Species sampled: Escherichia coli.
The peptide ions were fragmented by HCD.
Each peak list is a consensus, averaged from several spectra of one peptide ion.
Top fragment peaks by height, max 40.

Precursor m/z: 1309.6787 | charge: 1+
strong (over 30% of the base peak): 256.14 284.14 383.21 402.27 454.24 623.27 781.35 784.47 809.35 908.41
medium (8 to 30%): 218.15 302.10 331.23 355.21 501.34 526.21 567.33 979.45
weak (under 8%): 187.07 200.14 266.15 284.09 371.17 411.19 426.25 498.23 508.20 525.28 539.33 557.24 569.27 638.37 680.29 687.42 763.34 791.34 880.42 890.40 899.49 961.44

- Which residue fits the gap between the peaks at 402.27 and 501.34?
  Subtraction gives 99.07, which matches the residue mass of valine (V) (99.07).

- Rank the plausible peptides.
  Q(pyro)LGEDPWVAIAK
Estimated confidence: 99%

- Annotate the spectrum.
  187.07	int(GE)
200.14	y2-H2O
218.15	y2
256.14	int(PW-CO)
284.09	int(GED-H2O)
284.14	int(PW)
302.10	int(GED)
331.23	y3
383.21	int(PWV)
402.27	y4
411.19	b4
454.24	int(PWVA)
498.23	int(DPWV)
501.34	y5
526.21	b5
567.33	int(PWVAI)
623.27	b6
638.37	int(PWVAIA)
687.42	y6
781.35	a7
784.47	y7
791.34	b7-H2O
809.35	b7
880.42	a8
890.40	b8-H2O
899.49	y8
908.41	b8
961.44	b9-H2O
979.45	b9